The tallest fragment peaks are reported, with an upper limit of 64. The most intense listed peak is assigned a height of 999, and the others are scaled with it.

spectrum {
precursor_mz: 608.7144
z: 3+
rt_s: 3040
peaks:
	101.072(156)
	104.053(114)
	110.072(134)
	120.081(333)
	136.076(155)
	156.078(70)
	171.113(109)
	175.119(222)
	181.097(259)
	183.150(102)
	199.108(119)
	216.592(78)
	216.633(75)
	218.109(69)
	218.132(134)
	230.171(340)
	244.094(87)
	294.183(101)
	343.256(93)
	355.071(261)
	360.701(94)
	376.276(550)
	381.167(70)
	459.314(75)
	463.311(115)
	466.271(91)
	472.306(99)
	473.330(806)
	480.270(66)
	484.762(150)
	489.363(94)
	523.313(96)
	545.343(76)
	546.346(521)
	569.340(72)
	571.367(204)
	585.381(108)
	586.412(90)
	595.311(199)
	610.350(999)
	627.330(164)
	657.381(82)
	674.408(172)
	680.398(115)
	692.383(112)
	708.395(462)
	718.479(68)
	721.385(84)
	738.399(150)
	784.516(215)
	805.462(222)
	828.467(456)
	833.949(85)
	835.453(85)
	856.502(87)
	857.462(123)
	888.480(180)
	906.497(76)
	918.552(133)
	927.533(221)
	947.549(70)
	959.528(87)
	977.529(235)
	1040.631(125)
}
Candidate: [TMT6plex]-EILQDVLPTLPK[TMT6plex]
Certainty: 0.99
Mods: a TMT 6/10/11-plex tag on the N-terminus and a TMT 6/10/11-plex tag on K12
Chemical formula: C79[13C]8H148N16[15N]2O23
Mass error: +2.2 ppm
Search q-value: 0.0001
Precursor neutral mass: 1823.121 Da
Peaks accounted for: imm. Q (101.07), intact tag (230.17), y1 (376.28), y2 (473.33), b3 (585.38), y3 (586.41), y5 (784.52), b5 (828.47), b6 (927.53), b7 (1040.63)

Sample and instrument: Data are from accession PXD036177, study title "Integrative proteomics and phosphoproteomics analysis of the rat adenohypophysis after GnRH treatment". Sample: Rattus norvegicus. Recorded for this sample: material: adenohypophysis; multiplexed conditions: negative control and GnRH (gonadorelin) treated. Digest: trypsin. Note that the data were acquired on Q Exactive HF with HCD fragmentation.